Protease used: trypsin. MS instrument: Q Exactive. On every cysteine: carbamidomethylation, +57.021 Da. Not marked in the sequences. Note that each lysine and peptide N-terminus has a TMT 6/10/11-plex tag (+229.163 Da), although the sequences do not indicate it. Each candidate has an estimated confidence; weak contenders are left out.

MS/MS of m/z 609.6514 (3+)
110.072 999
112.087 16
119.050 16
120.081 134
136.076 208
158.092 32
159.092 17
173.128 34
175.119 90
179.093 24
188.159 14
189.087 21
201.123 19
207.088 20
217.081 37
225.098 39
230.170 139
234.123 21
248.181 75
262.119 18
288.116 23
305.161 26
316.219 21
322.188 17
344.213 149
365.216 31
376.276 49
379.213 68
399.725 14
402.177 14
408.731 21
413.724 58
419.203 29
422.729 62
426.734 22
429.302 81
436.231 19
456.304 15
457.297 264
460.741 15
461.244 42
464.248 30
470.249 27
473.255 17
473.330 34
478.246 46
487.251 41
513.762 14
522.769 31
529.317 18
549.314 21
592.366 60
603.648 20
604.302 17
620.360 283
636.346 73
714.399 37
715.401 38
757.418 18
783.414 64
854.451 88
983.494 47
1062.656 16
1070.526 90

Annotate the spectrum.
175.119 = y(1) +R, 322.188 = y(2) +F, 436.231 = y(3) +N, 549.314 = y(4) +I, 636.346 = y(5) +S, 783.414 = y(6) +F, 854.451 = y(7) +A, 983.494 = y(8) +E, 1070.526 = y(9) +S, 604.302 = y(10)++ +H, 344.213 = b(1) +N, 457.297 = b(2) +L, 620.360 = b(3) +Y, 757.418 = b(4) +H, 379.213 = b(4)++, 422.729 = b(5)++ +S, 487.251 = b(6)++ +E, 522.769 = b(7)++ +A, 158.092 = y(1)-NH3, 305.161 = y(2)-NH3, 419.203 = y(3)-NH3, 413.724 = b(5)-H2O++, 478.246 = b(6)-H2O++, 513.762 = b(7)-H2O++, 316.219 = a(1), 429.302 = a(2), 592.366 = a(3), 603.648 = precursor-H2O+++, 173.128 = SI-CO internal, 189.087 = SE-CO internal, 201.123 = SI internal, 207.088 = HS-H2O internal, 217.081 = SE internal, 225.098 = HS internal, 234.123 = NF-CO internal, 262.119 = NF internal, 110.072 = imm H, 112.087 = imm R-NH3, 120.081 = imm F, 136.076 = imm Y, 230.170 = tag ion

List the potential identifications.
NLYHSEAFSINFR
Match probability: 0.99
Runners-up: none

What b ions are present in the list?
b1, b2, b3, b4, b5, b6 and b7.

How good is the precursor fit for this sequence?
theoretical_mz=609.6511; error=+0.5 ppm.

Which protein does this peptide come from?
Alpha-1-antiproteinase (SERPINA1, P34955), residues 158 to 170.

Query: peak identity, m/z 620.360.
m/z 620.360 is assigned as b(3), that is, the first 3 residues (NLY), charge 1+.